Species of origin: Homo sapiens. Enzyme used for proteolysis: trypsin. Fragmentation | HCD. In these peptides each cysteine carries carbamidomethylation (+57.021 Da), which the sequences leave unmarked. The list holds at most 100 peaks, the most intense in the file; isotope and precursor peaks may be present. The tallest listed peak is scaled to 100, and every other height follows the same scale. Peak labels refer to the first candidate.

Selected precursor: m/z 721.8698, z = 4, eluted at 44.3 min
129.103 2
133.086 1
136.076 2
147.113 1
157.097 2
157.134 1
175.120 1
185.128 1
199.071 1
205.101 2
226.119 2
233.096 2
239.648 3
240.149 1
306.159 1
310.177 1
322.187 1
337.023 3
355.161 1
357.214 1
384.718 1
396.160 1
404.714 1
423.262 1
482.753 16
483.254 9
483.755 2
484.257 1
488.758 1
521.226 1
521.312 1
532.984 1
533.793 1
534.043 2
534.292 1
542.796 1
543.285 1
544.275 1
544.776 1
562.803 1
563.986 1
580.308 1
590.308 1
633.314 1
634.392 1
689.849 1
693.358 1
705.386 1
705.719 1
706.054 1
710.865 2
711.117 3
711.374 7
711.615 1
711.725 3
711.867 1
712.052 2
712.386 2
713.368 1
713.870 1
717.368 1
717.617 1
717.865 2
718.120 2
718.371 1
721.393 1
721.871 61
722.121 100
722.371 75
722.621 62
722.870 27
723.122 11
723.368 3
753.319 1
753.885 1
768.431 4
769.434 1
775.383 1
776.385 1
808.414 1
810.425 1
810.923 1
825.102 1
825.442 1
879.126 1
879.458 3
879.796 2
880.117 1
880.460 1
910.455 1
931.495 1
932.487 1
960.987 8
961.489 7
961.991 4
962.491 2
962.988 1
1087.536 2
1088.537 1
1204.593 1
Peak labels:
136.076	Imm-Y
175.120	y1
205.101	a2
233.096	b2
239.648	y3(2+)
240.149	y3(2+) iso1
322.187	y2
396.160	b3
482.753	y8(2+)
483.254	y8(2+) iso1
483.755	y8(2+) iso2
484.257	y8(2+) iso3
521.226	internal YLED
590.308	y4-NH3
633.314	b10(2+)
689.849	b11(2+)
711.374	y17(3+)
717.368	b18(3+)
717.617	parent-NH3(4+)
717.865	parent-NH3(4+) iso1
718.120	parent-NH3(4+) iso2
718.371	parent-NH3(4+) iso3
721.871	parent(4+)
722.121	parent(4+) iso1
722.371	parent(4+) iso2
722.621	parent(4+) iso3
753.319	b6
753.885	b12(2+)
775.383	y6-NH3
776.385	y6-NH3 iso1
810.425	b13(2+)
810.923	b13(2+) iso1
879.458	y14-H2O(2+)
960.987	b15(2+)
961.489	b15(2+) iso1
961.991	b15(2+) iso2
962.491	b15(2+) iso3
Call: TMYLEDRTVRLQLWDTAGQERFR [99%]
PTMs: none
Elemental formula: C126H198N38O38S
Calculated mass: 2883.4450 Da
Matched intensity: 77%
Observed mass: 2883.450 Da
Order taken from the database: T1-M2, L4-D6, R7-R10, W14-D15, T16-G18, Q19-E20